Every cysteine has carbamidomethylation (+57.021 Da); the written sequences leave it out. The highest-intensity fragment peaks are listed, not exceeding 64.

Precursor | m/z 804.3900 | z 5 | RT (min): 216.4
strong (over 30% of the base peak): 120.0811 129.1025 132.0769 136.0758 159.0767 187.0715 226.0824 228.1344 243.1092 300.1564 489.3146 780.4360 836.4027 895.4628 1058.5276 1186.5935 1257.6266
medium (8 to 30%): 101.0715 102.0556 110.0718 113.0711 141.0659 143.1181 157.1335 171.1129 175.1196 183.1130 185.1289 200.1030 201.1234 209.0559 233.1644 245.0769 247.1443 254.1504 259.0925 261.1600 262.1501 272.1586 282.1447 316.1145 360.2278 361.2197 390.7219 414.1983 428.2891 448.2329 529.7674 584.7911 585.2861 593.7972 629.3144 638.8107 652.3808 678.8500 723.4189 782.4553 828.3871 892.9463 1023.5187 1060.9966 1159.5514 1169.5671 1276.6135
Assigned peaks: 175.1196 -> y1 +R; 262.1501 -> y2 +S; 361.2197 -> y3 +V; 489.3146 -> y4 +K; 652.3808 -> y5 +Y; 723.4189 -> y6 +A; 780.4360 -> y7 +G; 390.7219 -> y7²⁺; 895.4628 -> y8 +D; 448.2329 -> y8²⁺; 1058.5276 -> y9 +Y; 529.7674 -> y9²⁺; 1186.5935 -> y10 +Q; 593.7972 -> y10²⁺; 1257.6266 -> y11 +A; 629.3144 -> y11²⁺; 678.8500 -> y12²⁺ +V; 836.4027 -> y15²⁺ +GEE; 892.9463 -> y16²⁺ +L; 187.0715 -> b2 +DA; 300.1564 -> b3 +I; 414.1983 -> b4 +N; 1169.5671 -> y10-NH3; 584.7911 -> y10-H2O²⁺; 585.2861 -> y10-NH3²⁺; 282.1447 -> b3-H2O; 159.0767 -> a2; 272.1586 -> a3; 143.1181 -> int(LG-CO); 157.1335 -> int(AI-CO); 171.1129 -> int(LG); 185.1289 -> int(AI); 200.1030 -> int(AQ); 228.1344 -> int(IN); 233.1644 -> int(FL-CO); 243.1092 -> int(NQ); 245.0769 -> int(DE); 247.1443 -> int(VF); 259.0925 -> int(EE); 261.1600 -> int(FL); 316.1145 -> int(GEE); 360.2278 -> int(VFL); 101.0715 -> imm Q; 102.0556 -> imm E; 120.0811 -> imm F; 136.0758 -> imm Y
ID: DAINQGMDEELERDEKVFLLGEEVAQYDGAYKVSR as its M+1 isotope - 90%
Formula: C173H270N46O62S | Explained intensity: 79% | Bonds covered: 17 of 34 | Protein match: Pyruvate dehydrogenase E1 component subunit beta, mitochondrial (PDHB, P11177) | Location: 37-71 | Neutral mass: 4016.914 Da (M+1 peak)

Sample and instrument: In terms of species, the sample is from Homo sapiens. The sample: material: peripheral blood mononuclear cells; treatment: untreated control; extract: cytoplasmic proteins; method: LC-MS/MS, Q Exactive. The protein sample was treated with trypsin for digestion. For these spectra the fragmentation method was HCD.